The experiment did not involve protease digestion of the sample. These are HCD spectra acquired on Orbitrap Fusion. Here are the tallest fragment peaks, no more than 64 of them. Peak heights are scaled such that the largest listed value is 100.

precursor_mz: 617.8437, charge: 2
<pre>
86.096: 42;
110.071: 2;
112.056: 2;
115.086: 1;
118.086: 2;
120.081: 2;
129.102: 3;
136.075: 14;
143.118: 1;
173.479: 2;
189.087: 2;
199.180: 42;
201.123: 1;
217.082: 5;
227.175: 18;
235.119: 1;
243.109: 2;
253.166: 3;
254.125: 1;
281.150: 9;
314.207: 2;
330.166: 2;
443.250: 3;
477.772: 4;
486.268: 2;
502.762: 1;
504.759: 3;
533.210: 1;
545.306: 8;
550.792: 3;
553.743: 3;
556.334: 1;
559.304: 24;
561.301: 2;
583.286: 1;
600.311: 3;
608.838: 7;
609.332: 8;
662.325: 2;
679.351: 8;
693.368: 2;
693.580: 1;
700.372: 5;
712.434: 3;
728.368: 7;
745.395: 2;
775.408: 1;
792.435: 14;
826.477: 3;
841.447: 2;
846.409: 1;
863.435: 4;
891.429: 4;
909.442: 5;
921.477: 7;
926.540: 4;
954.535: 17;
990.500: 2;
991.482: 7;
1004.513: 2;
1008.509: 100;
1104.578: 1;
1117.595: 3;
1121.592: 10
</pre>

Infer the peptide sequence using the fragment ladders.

The 2+ precursor ion, m/z 617.8437, has neutral mass 1233.673 Da.

y ions in order from the C-terminus, measured from water plus a proton (19.018):
y1 118.086: +99.068 = V
y2 281.150: +163.064 = Y
y ion 679.351: +398.201 = a gap that this step does not resolve
y ion 792.435: +113.084 = L/I
y ion 921.477: +129.042 = E
y ion 1008.509: +87.032 = S
y ion 1121.592: +113.083 = L/I
Between the last y ion and the whole peptide (MH+): 113.09 = L/I

b ions, from the N-terminus, starting at a proton (1.007):
b2 227.175: +226.168 = perhaps L/I + L/I
b3 314.207: +87.032 = S
b4 443.250: +129.043 = E
b5 556.334: +113.084 = L/I
b6 712.434: +156.100 = R
b7 826.477: +114.043 = N
b8 954.535: +128.058 = Q
b9 1117.595: +163.060 = Y
What remains between the final b ion and the whole peptide (MH+, less water)? 99.07 = V

Matched to IISELRNQYV, 1233.672 Da calc. The mass differences alone cannot distinguish L from I.

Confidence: 99%
Labelled peaks: 86.096 (imm L/I); 118.086 (y1); 136.075 (imm Y); 189.087 (int. SE-CO); 199.180 (a2); 201.123 (int. IS); 217.082 (int. SE); 227.175 (b2); 243.109 (int. NQ); 281.150 (y2); 314.207 (b3); 330.166 (int. ISE); 443.250 (b4); 477.772 (b8^2+); 486.268 (int. SELR); 504.759 (y8^2+); 550.792 (b9-NH3^2+); 556.334 (b5); 559.304 (b9^2+); 561.301 (y9^2+); 608.838 (precursor-H2O^2+); 609.332 (precursor-NH3^2+); 662.325 (y5-NH3); 679.351 (y5); 712.434 (b6); 775.408 (y6-NH3); 792.435 (y6); 826.477 (b7); 921.477 (y7); 926.540 (a8); 954.535 (b8); 990.500 (y8-H2O); 991.482 (y8-NH3); 1008.509 (y8); 1117.595 (b9); 1121.592 (y9)